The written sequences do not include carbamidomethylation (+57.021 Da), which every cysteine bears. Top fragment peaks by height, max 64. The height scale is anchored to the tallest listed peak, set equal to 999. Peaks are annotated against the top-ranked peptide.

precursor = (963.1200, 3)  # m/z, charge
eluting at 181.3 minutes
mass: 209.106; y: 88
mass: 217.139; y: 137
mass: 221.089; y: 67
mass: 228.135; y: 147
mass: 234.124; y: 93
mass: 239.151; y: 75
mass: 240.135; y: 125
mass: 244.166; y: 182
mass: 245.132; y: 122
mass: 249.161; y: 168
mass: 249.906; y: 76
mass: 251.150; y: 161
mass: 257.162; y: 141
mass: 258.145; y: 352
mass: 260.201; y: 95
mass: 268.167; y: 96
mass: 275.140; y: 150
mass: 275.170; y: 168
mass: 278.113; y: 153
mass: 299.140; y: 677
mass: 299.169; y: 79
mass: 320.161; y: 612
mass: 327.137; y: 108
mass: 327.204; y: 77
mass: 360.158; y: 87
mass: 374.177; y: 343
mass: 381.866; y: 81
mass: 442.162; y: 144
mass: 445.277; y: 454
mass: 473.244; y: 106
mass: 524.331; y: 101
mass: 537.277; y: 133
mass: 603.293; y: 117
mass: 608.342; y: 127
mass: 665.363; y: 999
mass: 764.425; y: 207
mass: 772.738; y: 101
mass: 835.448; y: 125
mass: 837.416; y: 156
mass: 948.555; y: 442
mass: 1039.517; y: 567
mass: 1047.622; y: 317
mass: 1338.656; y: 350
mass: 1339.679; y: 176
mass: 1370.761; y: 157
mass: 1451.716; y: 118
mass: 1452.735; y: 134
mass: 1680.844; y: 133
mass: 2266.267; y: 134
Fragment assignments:
275.170  y2
445.277  y4
608.342  y5
665.363  y6
764.425  y7
948.555  y9
1047.622  y10
320.161  b3
257.162  y2-18
258.145  y2-17
228.135  internal-AVG
278.113  internal-GYG
442.162  internal-YYD
First choice: GVYYDESCNSDNLNHAVLAVGYGIQK with an M+1 precursor
Certainty: leaning
Other candidates: GVYYDESCNSDNLN[Deamidated]HAVLAVGYGIQK, doubtful
Protein: Cathepsin K (CTSK, P43235)
Protein positions: 262-287
Neutral mass: 2886.338 Da (M+1 peak)

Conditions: Sampled organism(s): Homo sapiens. Recorded for this sample: material: eutopic endometrial stromal cells; method: SILAC spike-in standard, Q Exactive LC-MS/MS. Proteins were subjected to digestion with trypsin. The technique used to fragment the peptides was HCD.